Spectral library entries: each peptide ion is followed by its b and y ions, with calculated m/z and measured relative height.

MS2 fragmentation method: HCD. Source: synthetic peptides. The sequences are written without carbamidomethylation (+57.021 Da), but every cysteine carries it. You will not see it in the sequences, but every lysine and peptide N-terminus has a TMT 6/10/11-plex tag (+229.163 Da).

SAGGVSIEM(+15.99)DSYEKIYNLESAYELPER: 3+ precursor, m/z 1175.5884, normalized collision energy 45
  x = 175.119 h = 94 label = y1
  x = 304.162 h = 6 label = y2
  x = 317.202 h = 67 label = b1
  x = 388.239 h = 30 label = b2
  x = 401.214 h = 48 label = y3
  x = 445.261 h = 41 label = b3
  x = 502.282 h = 88 label = b4
  x = 514.298 h = 64 label = y4
  x = 601.351 h = 74 label = b5
  x = 643.341 h = 12 label = y5
  x = 688.383 h = 100 label = b6
  x = 801.467 h = 26 label = b7
  x = 806.404 h = 13 label = y6
  x = 877.441 h = 13 label = y7
  x = 930.509 h = 27 label = b8
  x = 964.473 h = 40 label = y8
  x = 977.528 h = 6 label = y14++
  x = 1093.516 h = 13 label = y9
  x = 1206.600 h = 13 label = y10
  x = 1320.643 h = 15 label = y11
  x = 1483.706 h = 24 label = y12

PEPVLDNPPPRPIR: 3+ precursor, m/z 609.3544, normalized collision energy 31
  x = 175.119 h = 21 label = y1
  x = 368.235 h = 4 label = y6++
  x = 385.256 h = 4 label = y3
  x = 416.761 h = 30 label = y7++
  x = 456.266 h = 20 label = b2
  x = 473.783 h = 100 label = y8++
  x = 531.296 h = 2 label = y9++
  x = 553.318 h = 2 label = b3
  x = 587.838 h = 1 label = y10++
  x = 638.410 h = 2 label = y5
  x = 652.387 h = 14 label = b4
  x = 685.899 h = 21 label = y12++
  x = 721.404 h = 2 label = b11++
  x = 735.462 h = 8 label = y6
  x = 750.420 h = 9 label = y13++
  x = 765.471 h = 4 label = b5
  x = 826.472 h = 17 label = b13++
  x = 832.515 h = 4 label = y7
  x = 880.498 h = 53 label = b6
  x = 946.558 h = 3 label = y8
  x = 994.541 h = 20 label = b7
  x = 1061.585 h = 1 label = y9

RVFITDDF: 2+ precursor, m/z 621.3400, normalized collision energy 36
  x = 166.086 h = 21 label = y1
  x = 281.113 h = 13 label = y2
  x = 373.250 h = 8 label = b4++
  x = 386.271 h = 8 label = b1
  x = 423.774 h = 13 label = b5++
  x = 481.287 h = 91 label = b6++
  x = 485.340 h = 2 label = b2
  x = 538.801 h = 100 label = b7++
  x = 632.408 h = 10 label = b3
  x = 745.492 h = 7 label = b4
  x = 846.540 h = 2 label = b5
  x = 961.567 h = 13 label = b6
  x = 1076.594 h = 13 label = b7

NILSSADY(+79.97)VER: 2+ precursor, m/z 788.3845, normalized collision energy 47
  x = 175.119 h = 73 label = y1
  x = 304.162 h = 12 label = y2
  x = 344.213 h = 100 label = b1
  x = 403.230 h = 6 label = y3
  x = 457.297 h = 43 label = b2
  x = 570.381 h = 22 label = b3
  x = 646.260 h = 21 label = y4
  x = 657.413 h = 10 label = b4
  x = 744.445 h = 5 label = b5
  x = 761.287 h = 3 label = y5
  x = 815.482 h = 2 label = b6
  x = 832.324 h = 2 label = y6
  x = 919.356 h = 2 label = y7
  x = 930.509 h = 17 label = b7
  x = 1006.388 h = 3 label = y8
  x = 1119.472 h = 2 label = y9

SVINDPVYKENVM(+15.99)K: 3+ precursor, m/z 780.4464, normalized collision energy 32
  x = 317.202 h = 23 label = b1
  x = 376.276 h = 12 label = y1
  x = 416.271 h = 15 label = b2
  x = 529.355 h = 12 label = b3
  x = 643.398 h = 8 label = b4
  x = 693.397 h = 8 label = y7++
  x = 737.937 h = 8 label = b9++
  x = 758.425 h = 100 label = b5
  x = 791.457 h = 62 label = y9++
  x = 802.458 h = 12 label = b10++
  x = 859.480 h = 12 label = b11++
  x = 909.014 h = 8 label = b12++
  x = 954.546 h = 4 label = b7
  x = 962.534 h = 4 label = y12++

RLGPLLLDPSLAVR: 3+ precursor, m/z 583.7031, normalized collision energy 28
  x = 175.119 h = 5 label = y1
  x = 321.700 h = 6 label = y6++
  x = 383.760 h = 2 label = b5++
  x = 440.303 h = 5 label = b6++
  x = 496.845 h = 8 label = b7++
  x = 545.341 h = 1 label = y5
  x = 554.358 h = 100 label = b8++
  x = 642.393 h = 39 label = y6
  x = 646.400 h = 1 label = b10++
  x = 702.942 h = 1 label = b11++
  x = 738.461 h = 4 label = b12++
  x = 757.420 h = 4 label = y7
  x = 787.995 h = 3 label = b13++
  x = 870.504 h = 1 label = y8

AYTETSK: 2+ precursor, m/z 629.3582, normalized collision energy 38
  x = 301.207 h = 100 label = b1
  x = 376.276 h = 41 label = y1
  x = 463.308 h = 36 label = y2
  x = 464.271 h = 44 label = b2
  x = 564.355 h = 69 label = y3
  x = 565.318 h = 28 label = b3
  x = 693.398 h = 32 label = y4
  x = 694.361 h = 43 label = b4
  x = 794.446 h = 50 label = y5
  x = 882.441 h = 18 label = b6
  x = 957.509 h = 79 label = y6

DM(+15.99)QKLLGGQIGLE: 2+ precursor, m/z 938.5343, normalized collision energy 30
  x = 148.060 h = 6 label = y1
  x = 261.145 h = 7 label = y2
  x = 318.166 h = 4 label = y3
  x = 345.197 h = 32 label = b1
  x = 431.250 h = 12 label = y4
  x = 492.233 h = 4 label = b2
  x = 559.309 h = 1 label = y5
  x = 602.362 h = 30 label = b6++
  x = 616.330 h = 1 label = y6
  x = 620.291 h = 3 label = b3
  x = 630.873 h = 13 label = b7++
  x = 659.384 h = 13 label = b8++
  x = 673.352 h = 4 label = y7
  x = 723.413 h = 100 label = b9++
  x = 779.955 h = 78 label = b10++
  x = 786.436 h = 5 label = y8
  x = 808.466 h = 63 label = b11++
  x = 865.008 h = 62 label = b12++
  x = 899.520 h = 4 label = y9
  x = 977.549 h = 4 label = b4
  x = 1090.633 h = 5 label = b5
  x = 1203.717 h = 6 label = b6
  x = 1256.778 h = 2 label = y10
  x = 1260.739 h = 3 label = b7
  x = 1317.760 h = 2 label = b8
  x = 1384.836 h = 1 label = y11
  x = 1445.819 h = 3 label = b9
  x = 1531.872 h = 3 label = y12

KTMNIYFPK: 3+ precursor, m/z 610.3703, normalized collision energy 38
  x = 237.168 h = 12 label = y2++
  x = 294.218 h = 3 label = b1++
  x = 310.702 h = 2 label = y3++
  x = 344.742 h = 8 label = b2++
  x = 376.276 h = 23 label = y1
  x = 410.262 h = 13 label = b3++
  x = 467.283 h = 81 label = b4++
  x = 473.328 h = 100 label = y2
  x = 523.825 h = 50 label = b5++
  x = 587.428 h = 3 label = b1
  x = 605.357 h = 47 label = b6++
  x = 620.397 h = 24 label = y3
  x = 678.891 h = 11 label = b7++
  x = 688.476 h = 2 label = b2
  x = 783.460 h = 14 label = y4
  x = 819.516 h = 2 label = b3
  x = 896.544 h = 2 label = y5
  x = 933.559 h = 9 label = b4
  x = 1010.587 h = 2 label = y6
  x = 1046.643 h = 5 label = b5
  x = 1209.707 h = 5 label = b6
  x = 1356.775 h = 3 label = b7

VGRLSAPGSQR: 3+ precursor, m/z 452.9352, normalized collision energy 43
  x = 175.119 h = 99 label = y1
  x = 271.684 h = 39 label = b3++
  x = 272.646 h = 40 label = y5++
  x = 303.178 h = 7 label = y2
  x = 328.226 h = 5 label = b4++
  x = 329.239 h = 26 label = b1
  x = 371.742 h = 16 label = b5++
  x = 386.260 h = 25 label = b2
  x = 390.210 h = 11 label = y3
  x = 407.261 h = 29 label = b6++
  x = 447.231 h = 49 label = y4
  x = 455.787 h = 10 label = b7++
  x = 484.298 h = 34 label = b8++
  x = 486.273 h = 3 label = y9++
  x = 514.783 h = 7 label = y10++
  x = 527.814 h = 12 label = b9++
  x = 542.361 h = 2 label = b3
  x = 544.284 h = 100 label = y5
  x = 591.843 h = 12 label = b10++
  x = 615.321 h = 19 label = y6
  x = 702.353 h = 27 label = y7
  x = 742.477 h = 2 label = b5
  x = 813.514 h = 4 label = b6
  x = 815.437 h = 16 label = y8

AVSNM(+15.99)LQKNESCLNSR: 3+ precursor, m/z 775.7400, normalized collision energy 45
  x = 175.119 h = 47 label = y1
  x = 262.151 h = 15 label = y2
  x = 301.207 h = 100 label = b1
  x = 376.194 h = 9 label = y3
  x = 400.276 h = 50 label = b2
  x = 487.308 h = 33 label = b3
  x = 489.278 h = 11 label = y4
  x = 601.351 h = 62 label = b4
  x = 649.309 h = 10 label = y5
  x = 668.846 h = 4 label = y9++
  x = 732.875 h = 4 label = y10++
  x = 736.341 h = 35 label = y6
  x = 748.386 h = 5 label = b5
  x = 789.417 h = 4 label = y11++
  x = 861.470 h = 2 label = b6
  x = 865.383 h = 11 label = y7
  x = 979.426 h = 20 label = y8
  x = 1336.684 h = 4 label = y9
  x = 1464.743 h = 2 label = y10

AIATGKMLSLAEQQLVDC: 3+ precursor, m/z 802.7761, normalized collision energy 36
  x = 179.048 h = 68 label = y1
  x = 294.075 h = 65 label = y2
  x = 301.207 h = 13 label = b1
  x = 393.144 h = 8 label = y3
  x = 414.291 h = 10 label = b2
  x = 485.328 h = 5 label = b3
  x = 500.831 h = 16 label = b6++
  x = 566.352 h = 36 label = b7++
  x = 622.894 h = 47 label = b8++
  x = 666.410 h = 57 label = b9++
  x = 722.952 h = 60 label = b10++
  x = 758.470 h = 95 label = b11++
  x = 822.992 h = 100 label = b12++
  x = 887.021 h = 73 label = b13++
  x = 951.050 h = 74 label = b14++
  x = 1007.592 h = 21 label = b15++

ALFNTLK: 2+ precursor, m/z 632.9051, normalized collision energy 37
  x = 301.207 h = 100 label = b1
  x = 376.276 h = 71 label = y1
  x = 414.291 h = 79 label = b2
  x = 489.360 h = 29 label = y2
  x = 561.360 h = 35 label = b3
  x = 590.407 h = 29 label = y3
  x = 675.403 h = 38 label = b4
  x = 704.450 h = 41 label = y4
  x = 776.450 h = 32 label = b5
  x = 851.519 h = 47 label = y5
  x = 889.534 h = 21 label = b6
  x = 964.603 h = 29 label = y6

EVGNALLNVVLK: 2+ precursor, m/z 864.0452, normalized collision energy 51
  x = 359.213 h = 100 label = b1
  x = 376.276 h = 29 label = y1
  x = 458.281 h = 27 label = b2
  x = 489.360 h = 16 label = y2
  x = 515.303 h = 31 label = b3
  x = 588.428 h = 6 label = y3
  x = 629.346 h = 89 label = b4
  x = 687.497 h = 2 label = y4
  x = 700.383 h = 67 label = b5
  x = 813.467 h = 26 label = b6
  x = 926.551 h = 6 label = b7
  x = 1040.594 h = 6 label = b8